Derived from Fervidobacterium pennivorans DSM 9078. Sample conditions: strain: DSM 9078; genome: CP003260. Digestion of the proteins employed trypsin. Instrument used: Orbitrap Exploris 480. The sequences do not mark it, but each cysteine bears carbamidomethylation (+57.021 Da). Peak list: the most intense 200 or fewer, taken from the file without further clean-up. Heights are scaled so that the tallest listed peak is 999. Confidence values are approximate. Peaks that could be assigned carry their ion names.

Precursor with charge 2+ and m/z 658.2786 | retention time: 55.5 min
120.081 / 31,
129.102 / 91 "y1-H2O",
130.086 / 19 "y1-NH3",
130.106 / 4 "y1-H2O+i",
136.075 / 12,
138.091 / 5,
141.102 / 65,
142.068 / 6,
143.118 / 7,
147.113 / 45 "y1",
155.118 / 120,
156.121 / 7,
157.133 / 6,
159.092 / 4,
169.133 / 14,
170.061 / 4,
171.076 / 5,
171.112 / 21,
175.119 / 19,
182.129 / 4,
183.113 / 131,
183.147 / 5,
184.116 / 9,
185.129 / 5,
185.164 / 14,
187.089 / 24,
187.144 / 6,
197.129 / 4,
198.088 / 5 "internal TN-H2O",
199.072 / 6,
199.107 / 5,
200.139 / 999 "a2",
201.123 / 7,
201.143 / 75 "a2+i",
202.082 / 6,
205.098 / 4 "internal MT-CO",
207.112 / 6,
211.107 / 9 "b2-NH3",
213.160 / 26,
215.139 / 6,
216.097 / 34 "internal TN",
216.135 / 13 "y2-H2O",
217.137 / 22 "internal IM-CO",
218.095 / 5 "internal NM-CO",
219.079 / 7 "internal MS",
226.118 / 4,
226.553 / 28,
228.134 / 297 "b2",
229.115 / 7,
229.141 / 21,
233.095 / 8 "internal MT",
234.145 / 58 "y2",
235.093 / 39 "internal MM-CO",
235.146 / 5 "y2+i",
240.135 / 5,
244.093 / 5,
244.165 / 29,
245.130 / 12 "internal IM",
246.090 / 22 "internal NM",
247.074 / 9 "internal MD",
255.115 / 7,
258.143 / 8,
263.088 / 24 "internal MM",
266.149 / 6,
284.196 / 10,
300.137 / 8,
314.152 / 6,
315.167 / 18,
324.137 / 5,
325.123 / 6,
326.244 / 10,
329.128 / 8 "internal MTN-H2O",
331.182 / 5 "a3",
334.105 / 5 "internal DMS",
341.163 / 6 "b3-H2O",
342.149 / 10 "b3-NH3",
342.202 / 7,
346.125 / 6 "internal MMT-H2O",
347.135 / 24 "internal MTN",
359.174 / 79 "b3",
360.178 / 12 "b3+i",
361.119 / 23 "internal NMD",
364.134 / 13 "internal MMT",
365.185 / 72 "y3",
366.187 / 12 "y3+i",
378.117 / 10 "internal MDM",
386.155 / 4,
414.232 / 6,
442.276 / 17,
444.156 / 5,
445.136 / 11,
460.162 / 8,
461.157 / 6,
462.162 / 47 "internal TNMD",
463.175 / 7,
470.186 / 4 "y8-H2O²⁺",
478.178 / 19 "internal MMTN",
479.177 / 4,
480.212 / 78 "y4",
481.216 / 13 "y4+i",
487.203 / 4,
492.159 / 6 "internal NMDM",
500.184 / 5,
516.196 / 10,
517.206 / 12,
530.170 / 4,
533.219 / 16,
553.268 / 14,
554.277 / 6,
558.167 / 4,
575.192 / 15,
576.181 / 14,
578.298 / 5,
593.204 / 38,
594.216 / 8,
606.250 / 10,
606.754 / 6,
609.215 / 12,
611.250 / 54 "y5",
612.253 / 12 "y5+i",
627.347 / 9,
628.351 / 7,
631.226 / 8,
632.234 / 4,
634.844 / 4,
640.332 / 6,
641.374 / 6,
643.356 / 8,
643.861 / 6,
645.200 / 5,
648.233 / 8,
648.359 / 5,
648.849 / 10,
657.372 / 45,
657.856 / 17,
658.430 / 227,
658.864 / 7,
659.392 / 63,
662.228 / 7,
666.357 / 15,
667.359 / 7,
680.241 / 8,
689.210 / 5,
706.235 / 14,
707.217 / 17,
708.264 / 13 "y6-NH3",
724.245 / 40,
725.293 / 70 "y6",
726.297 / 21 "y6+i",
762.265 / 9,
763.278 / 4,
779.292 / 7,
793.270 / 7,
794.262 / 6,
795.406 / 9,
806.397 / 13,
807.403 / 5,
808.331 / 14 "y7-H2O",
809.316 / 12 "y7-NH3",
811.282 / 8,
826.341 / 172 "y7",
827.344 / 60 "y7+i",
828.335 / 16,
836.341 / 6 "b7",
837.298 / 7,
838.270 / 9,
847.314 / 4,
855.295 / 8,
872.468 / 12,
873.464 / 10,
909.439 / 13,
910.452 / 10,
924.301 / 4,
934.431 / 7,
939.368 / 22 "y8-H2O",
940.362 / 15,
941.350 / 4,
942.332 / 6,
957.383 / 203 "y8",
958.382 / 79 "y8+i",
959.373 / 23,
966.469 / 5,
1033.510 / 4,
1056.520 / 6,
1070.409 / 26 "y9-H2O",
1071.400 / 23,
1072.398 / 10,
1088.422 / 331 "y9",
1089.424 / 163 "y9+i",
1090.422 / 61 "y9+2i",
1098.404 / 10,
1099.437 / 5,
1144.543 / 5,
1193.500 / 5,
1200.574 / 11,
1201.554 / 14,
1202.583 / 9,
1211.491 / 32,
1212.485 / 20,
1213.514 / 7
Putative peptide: NIMMTNMDMSK (prob. 99%)
Chemical formula: C51H90N14O18S4
Monoisotopic mass: 1314.5440 Da
Precursor error: -1.1 ppm
Protein's organism: Fervidobacterium pennivorans
Measured neutral mass: 1314.543 Da